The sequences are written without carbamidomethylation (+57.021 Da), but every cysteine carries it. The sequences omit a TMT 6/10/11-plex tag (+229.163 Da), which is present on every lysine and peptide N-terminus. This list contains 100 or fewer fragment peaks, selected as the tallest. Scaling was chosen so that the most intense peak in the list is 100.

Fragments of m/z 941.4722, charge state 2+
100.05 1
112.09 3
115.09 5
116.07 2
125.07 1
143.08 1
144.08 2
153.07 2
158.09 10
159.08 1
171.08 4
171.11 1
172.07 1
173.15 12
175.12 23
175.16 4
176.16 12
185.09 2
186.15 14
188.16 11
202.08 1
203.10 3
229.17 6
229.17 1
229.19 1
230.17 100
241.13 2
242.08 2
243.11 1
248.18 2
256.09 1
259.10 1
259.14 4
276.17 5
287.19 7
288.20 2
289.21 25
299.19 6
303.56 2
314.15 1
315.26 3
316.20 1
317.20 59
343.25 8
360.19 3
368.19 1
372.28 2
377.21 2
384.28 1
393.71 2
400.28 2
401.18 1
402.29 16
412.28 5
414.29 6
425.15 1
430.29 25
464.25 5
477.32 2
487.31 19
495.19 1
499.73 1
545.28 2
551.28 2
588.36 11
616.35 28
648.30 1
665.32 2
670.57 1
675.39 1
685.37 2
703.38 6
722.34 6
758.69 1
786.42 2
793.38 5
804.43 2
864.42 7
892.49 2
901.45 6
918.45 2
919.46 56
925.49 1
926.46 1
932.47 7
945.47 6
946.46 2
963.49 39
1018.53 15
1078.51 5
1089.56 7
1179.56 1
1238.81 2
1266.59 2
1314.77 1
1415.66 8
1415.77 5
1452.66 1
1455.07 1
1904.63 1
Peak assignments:
175.12,y1 +R
276.17,y2 +T
377.21,y3 +T
464.25,y4 +S
551.28,y5 +S
665.32,y6 +N
722.34,y7 +G
793.38,y8 +A
864.42,y9 +A
963.49,y10 +V
1078.51,y11 +D
1179.56,y12 +T
1266.59,y13 +S
1452.66,y15 +GE
317.20,b1 +S
430.29,b2 +L
487.31,b3 +G
616.35,b4 +E
703.38,b5 +S
804.43,b6 +T
919.46,b7 +D
1018.53,b8 +V
1089.56,b9 +A
158.09,y1-NH3
259.14,y2-NH3
360.19,y3-NH3
648.30,y6-NH3
945.47,y10-H2O
946.46,y10-NH3
412.28,b2-H2O
685.37,b5-H2O
786.42,b6-H2O
901.45,b7-H2O
289.21,a1
402.29,a2
588.36,a4
675.39,a5
932.47,precursor-H2O^2
115.09,AA-CO internal
143.08,AA internal
144.08,GN-CO internal
171.11,LG internal
172.07,GN internal
185.09,TT-H2O internal
202.08,NS internal
203.10,TT internal
243.11,AGN internal
259.10,GNS internal
314.15,AAGN internal
112.09,imm. R-NH3
230.17,whole tag
Possible peptides: {"SLGESTDVAAGNSSTTR": "99%"}
Modifications: only the fixed ones; Calculated monoisotopic mass: 1880.9279 Da; Precursor error: +1.1 ppm; Matched intensity: 77%; Backbone bonds with an ion: 16 of 16; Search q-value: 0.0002; Neutral mass: 1880.930 Da; Residues the ladder does not order: none

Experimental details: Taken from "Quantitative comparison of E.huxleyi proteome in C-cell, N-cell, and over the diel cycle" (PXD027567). Taxon: Emiliania huxleyi. The protein sample was treated with trypsin for digestion. Fragmentation: HCD; instrument: Q Exactive HF.